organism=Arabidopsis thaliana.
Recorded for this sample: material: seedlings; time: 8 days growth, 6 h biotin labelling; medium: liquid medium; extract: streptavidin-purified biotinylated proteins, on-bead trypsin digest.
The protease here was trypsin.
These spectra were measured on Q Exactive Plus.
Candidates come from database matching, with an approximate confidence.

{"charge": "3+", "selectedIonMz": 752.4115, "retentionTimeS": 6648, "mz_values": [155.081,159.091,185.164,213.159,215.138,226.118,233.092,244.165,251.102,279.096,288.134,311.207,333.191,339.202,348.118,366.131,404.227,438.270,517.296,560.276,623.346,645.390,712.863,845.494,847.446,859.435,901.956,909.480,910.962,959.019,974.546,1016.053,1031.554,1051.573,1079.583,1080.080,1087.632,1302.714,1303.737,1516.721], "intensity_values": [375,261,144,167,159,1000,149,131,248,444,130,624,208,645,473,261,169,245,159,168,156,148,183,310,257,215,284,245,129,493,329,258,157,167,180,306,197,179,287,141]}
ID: PGAIVEEEKSQIESIKEQLK (0.99)
PTMs: none
Elemental formula: C98H167N25O35
Precursor mass error: +3.1 ppm
Bond coverage: 10 of 19
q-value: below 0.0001
Neutral mass: 2254.213 Da
Stretches of unproven order: E6-K9, S10-Q11, E13-I15, E17-K20
Ions assigned:
* 517.30 = y4
* 645.39 = y5
* 974.55 = y8
* 1087.63 = y9
* 1302.71 = y11
* 909.48 = y15^2+
* 959.02 = y16^2+
* 1079.58 = y19^2+
* 155.08 = b2
* 226.12 = b3
* 339.20 = b4
* 438.27 = b5
* 311.21 = a4
* 185.16 = int(IV-28)
* 213.16 = int(IV)
* 1080.08 = y19^2+ M+1